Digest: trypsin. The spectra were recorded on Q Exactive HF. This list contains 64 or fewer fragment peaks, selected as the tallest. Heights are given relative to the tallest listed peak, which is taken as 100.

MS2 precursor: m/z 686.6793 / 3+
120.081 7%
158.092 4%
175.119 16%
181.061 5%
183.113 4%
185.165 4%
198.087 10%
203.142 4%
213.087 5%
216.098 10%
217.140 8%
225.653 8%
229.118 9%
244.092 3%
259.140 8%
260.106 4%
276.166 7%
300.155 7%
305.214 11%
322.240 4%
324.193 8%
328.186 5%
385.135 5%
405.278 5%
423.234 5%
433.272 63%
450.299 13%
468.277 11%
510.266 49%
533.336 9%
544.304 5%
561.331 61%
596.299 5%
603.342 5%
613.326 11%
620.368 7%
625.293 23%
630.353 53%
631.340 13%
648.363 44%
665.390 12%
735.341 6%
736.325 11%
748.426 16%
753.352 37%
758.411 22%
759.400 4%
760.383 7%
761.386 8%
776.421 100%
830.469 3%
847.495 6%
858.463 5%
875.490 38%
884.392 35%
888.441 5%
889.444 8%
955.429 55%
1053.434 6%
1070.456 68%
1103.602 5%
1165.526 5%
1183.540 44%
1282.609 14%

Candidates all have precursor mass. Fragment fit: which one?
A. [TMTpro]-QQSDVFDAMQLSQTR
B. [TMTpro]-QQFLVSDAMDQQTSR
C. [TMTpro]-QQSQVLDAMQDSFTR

C, namely [TMTpro]-QQSQVLDAMQDSFTR. How many b and y ions does each candidate match? 5 for A, 3 for B and 17 for C.

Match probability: 99%
What each peak is: 776.421 b4; 1070.456 y9; 433.272 b1; 561.331 b2; 955.429 y8; 630.353 b3-H2O; 510.266 y4; 1183.540 y10; 648.363 b3; 875.490 b5; 753.352 y6; 884.392 y7; 625.293 y5; 758.411 b4-H2O; 748.426 a4; 175.119 y1; 1282.609 y11; 631.340 b3-NH3; 305.214 tag ion; 736.325 y6-NH3; 216.098 int. QS; 198.087 int. QS-H2O; 533.336 a2; 229.118 int. LD; 259.140 y2-NH3; 620.368 a3; 276.166 y2; 120.081 F immonium; 300.155 int. LDA; 847.495 a5; 1053.434 y9-NH3; 735.341 y6-H2O; 1103.602 b7; 423.234 y3; 405.278 a1; 544.304 b2-NH3; 858.463 b5-NH3; 1165.526 y10-H2O; 328.186 int. VLD; 759.400 b4-NH3; 260.106 int. MQ; 158.092 y1-NH3; 244.092 int. QD